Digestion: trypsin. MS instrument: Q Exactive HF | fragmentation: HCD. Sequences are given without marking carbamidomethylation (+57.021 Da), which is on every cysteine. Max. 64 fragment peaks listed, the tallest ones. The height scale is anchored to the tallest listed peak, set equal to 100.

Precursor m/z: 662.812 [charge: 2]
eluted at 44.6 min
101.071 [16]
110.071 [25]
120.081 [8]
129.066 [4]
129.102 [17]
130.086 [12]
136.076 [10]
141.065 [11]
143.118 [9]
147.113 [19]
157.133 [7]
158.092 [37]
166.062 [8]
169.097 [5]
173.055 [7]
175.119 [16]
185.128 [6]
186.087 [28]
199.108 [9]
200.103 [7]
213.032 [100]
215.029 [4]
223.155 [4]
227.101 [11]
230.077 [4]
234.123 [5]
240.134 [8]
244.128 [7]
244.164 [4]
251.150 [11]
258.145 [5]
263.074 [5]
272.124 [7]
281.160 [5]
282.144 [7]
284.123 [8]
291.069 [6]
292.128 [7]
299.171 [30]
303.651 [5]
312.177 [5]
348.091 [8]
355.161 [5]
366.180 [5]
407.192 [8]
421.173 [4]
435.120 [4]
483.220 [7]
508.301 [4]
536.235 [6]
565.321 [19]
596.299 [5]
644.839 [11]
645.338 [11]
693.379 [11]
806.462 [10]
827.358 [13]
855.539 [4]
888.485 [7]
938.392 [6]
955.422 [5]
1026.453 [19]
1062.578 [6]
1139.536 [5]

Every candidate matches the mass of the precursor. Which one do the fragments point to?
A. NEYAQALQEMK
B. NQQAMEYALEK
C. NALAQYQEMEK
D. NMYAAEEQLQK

Chosen: C (NALAQYQEMEK).

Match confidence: 99%
Explained peaks: imm Q (101.071), y1-H2O (129.102), y1-NH3 (130.086), imm Y (136.076), y1 (147.113), a2 (158.092), b2 (186.087), y2-H2O (258.145), b3-H2O (281.160), b3-NH3 (282.144), b3 (299.171), y3 (407.192), internal YQE (421.173), y4 (536.235), y6 (827.358), y7-NH3 (938.392), y7 (955.422), y8 (1026.453), y9 (1139.536)